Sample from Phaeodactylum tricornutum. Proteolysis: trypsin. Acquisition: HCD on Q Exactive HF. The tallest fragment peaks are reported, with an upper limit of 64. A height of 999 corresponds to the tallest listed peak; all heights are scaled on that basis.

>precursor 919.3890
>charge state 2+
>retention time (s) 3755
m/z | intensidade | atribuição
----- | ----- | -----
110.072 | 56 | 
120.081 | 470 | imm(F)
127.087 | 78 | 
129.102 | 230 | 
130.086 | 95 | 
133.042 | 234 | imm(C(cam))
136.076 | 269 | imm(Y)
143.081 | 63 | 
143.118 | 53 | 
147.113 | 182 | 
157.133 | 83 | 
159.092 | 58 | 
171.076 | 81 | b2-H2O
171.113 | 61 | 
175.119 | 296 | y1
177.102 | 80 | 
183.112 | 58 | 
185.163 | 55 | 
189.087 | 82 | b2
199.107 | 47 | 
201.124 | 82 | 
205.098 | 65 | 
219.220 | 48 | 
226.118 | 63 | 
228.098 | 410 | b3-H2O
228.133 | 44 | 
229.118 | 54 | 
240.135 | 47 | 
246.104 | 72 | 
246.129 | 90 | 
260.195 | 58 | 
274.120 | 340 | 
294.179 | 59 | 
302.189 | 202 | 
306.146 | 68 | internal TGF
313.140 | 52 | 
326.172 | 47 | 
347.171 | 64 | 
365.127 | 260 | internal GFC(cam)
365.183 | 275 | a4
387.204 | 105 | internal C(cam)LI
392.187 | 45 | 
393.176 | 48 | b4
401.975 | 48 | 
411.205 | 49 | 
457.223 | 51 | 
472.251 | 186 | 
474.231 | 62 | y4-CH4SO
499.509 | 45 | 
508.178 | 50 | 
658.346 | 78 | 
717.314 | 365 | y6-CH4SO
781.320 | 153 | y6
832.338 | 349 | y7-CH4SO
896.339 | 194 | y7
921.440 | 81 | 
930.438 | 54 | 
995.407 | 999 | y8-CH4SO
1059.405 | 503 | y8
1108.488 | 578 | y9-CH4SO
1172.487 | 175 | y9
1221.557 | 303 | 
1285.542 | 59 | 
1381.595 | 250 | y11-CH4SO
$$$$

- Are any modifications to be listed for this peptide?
  Yes: carbamidomethylation on C5 and oxidation on M14.

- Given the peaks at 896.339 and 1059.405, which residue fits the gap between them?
  The two peaks differ by 163.066; this matches tyrosine (Y), residue mass 163.063.

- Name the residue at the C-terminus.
  Arginine, written R.

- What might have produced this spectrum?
  STGFC(cam)LIYDNEESM(ox)R (prob. 99%)

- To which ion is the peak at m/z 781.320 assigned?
  Ion y6 is the peak at m/z 781.320: the last 6 residues (NEESMR), charge 1+.